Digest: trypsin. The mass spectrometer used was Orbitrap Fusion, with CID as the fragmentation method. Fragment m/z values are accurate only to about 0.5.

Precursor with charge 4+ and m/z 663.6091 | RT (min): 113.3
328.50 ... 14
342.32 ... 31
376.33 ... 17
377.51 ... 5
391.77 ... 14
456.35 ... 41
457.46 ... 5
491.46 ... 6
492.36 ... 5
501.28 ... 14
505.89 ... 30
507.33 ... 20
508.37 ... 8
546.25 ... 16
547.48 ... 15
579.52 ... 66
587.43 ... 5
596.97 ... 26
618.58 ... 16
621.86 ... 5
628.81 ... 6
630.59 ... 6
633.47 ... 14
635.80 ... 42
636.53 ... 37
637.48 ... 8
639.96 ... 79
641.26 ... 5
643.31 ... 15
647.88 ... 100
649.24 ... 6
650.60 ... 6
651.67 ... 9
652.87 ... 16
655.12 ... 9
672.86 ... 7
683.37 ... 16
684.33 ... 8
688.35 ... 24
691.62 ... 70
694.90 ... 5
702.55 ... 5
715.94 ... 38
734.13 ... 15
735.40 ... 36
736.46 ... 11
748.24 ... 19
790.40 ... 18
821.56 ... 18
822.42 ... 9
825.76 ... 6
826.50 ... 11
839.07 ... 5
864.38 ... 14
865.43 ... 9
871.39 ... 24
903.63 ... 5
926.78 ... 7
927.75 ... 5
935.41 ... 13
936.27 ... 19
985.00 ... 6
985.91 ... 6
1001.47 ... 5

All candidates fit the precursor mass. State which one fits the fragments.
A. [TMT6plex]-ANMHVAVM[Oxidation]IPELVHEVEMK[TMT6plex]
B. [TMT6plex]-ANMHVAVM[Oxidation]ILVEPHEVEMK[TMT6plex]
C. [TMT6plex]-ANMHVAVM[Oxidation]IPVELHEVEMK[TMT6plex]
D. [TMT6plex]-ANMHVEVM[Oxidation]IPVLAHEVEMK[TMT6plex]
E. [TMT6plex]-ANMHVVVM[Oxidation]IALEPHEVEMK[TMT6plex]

D fits best.

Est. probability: 99%
Peak labels: 342.32 = b4++, 376.33 = y1, 377.51 = y1 isotope, 391.77 = b5++, 456.35 = b6++, 501.28 = y6++, 505.89 = b7++, 507.33 = y2, 508.37 = y2 isotope, 546.25 = b3, 579.52 = b8++, 596.97 = b14+++, 635.80 = b9++, 639.96 = b15+++, 683.37 = b4, 691.62 = y10++, 715.94 = b17+++, 734.13 = b11++, 735.40 = y4, 736.46 = y4 isotope, 748.24 = y11++, 790.40 = b12++, 821.56 = y12++, 864.38 = y5, 865.43 = y5 isotope, 935.41 = y14++, 985.00 = y15++, 1001.47 = y6